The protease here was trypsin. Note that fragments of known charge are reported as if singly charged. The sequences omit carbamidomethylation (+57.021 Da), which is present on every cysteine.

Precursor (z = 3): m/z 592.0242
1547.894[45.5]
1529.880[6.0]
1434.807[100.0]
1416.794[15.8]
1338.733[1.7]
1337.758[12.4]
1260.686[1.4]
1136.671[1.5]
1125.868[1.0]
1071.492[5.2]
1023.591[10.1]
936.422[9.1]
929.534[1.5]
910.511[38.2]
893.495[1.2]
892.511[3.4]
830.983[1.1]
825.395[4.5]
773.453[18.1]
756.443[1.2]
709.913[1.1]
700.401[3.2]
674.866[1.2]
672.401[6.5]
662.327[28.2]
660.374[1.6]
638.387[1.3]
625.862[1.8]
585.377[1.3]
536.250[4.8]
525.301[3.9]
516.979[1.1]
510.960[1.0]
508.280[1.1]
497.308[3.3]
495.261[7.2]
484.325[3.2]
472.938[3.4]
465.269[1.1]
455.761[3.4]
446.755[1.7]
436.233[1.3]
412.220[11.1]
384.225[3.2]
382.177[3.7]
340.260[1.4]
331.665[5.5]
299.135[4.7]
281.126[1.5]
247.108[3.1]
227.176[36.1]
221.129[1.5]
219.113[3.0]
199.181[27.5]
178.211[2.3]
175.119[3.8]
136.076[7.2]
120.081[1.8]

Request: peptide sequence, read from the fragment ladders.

The precursor at m/z 592.0242 with charge 3+ has a neutral mass of 1773.051 Da.

With water plus a proton (19.018) as the starting point, the y ladder from the C-terminus reads:
y1 175.119: +156.101 = R
y(n) 484.325: +309.206 = residues not identified by this step
y(n) 585.377: +101.052 = T
y(n) 672.401: +87.024 = S
y(n) 773.453: +101.052 = T
y(n) 910.511: +137.058 = H
y(n) 1023.591: +113.080 = L/I
y(n) 1136.671: +113.080 = L/I
y(n) 1337.758: +201.087 = possibly N + S (order not shown)
y(n) 1434.807: +97.049 = P
y(n) 1547.894: +113.087 = L/I
Gap from the last y ion to MH+: 226.16 = a gap consistent with L/I + L/I

From the N-terminus, the b series, with one proton (1.007) as its origin:
b2 227.176: +226.169 = a gap consistent with L/I + L/I
b3 340.260: +113.084 = L/I
b(n) 638.387: +298.127 = residues not identified by this step

Sequence with mass gaps: <226.169>LP<201.087>LLHTST<309.206>R. Mass does not tell L from I, so L stands for either.

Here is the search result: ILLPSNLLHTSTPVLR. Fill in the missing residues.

226.169 Da is IL, whose residues add up to 226.168.
201.087 Da is SN, whose residues add up to 201.075.
309.206 Da is PVL, whose residues add up to 309.205.
Total: 1773.051 Da calculated, 1773.051 Da from the precursor.

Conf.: confident
Fragment assignments:
* 175.119 = y1
* 199.181 = a2
* 227.176 = b2
* 281.126 = int PSN-H2O
* 299.135 = int PSN
* 340.260 = b3
* 412.220 = int LPSN
* 446.755 = y8-H2O++
* 455.761 = y8++
* 484.325 = y4
* 525.301 = int PSNLL
* 585.377 = y5
* 625.862 = y11++
* 638.387 = b6
* 660.374 = y12-H2O++
* 672.401 = y6
* 773.453 = y7
* 830.983 = y15++
* 893.495 = y8-NH3
* 910.511 = y8
* 1023.591 = y9
* 1136.671 = y10
* 1337.758 = y12
* 1416.794 = y13-H2O
* 1434.807 = y13
* 1529.880 = y14-H2O
* 1547.894 = y14